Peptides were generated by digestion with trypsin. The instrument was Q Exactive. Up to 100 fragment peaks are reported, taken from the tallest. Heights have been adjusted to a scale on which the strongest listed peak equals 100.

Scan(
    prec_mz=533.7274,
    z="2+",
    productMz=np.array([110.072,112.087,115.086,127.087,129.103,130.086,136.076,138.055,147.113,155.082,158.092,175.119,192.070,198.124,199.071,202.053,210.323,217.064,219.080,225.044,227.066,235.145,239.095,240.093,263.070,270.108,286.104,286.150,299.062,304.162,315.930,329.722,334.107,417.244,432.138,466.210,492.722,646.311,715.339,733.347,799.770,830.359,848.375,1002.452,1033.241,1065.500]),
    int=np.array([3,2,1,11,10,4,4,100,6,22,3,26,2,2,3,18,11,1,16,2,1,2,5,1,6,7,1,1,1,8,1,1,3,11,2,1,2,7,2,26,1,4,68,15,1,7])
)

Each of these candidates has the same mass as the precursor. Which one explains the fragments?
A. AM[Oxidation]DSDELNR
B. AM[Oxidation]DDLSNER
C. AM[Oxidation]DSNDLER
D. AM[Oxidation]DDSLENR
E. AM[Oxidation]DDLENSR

C. How many b and y ions match? 6 for A, 6 for B, 8 for C, 5 for D and 5 for E.

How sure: 0.99
Fragment ions:
mz,ion
175.119,y1 +R
304.162,y2 +E
417.244,y3 +L
646.311,y5 +ND
733.347,y6 +S
848.375,y7 +D
219.080,b2 +AM[Oxidation]
334.107,b3 +D
158.092,y1-NH3
286.150,y2-H2O
715.339,y6-H2O
830.359,y7-H2O
155.082,b2-CH4SO
270.108,b3-CH4SO
263.070,M[Oxidation]D internal
432.138,DSND internal
112.087,immonium R-NH3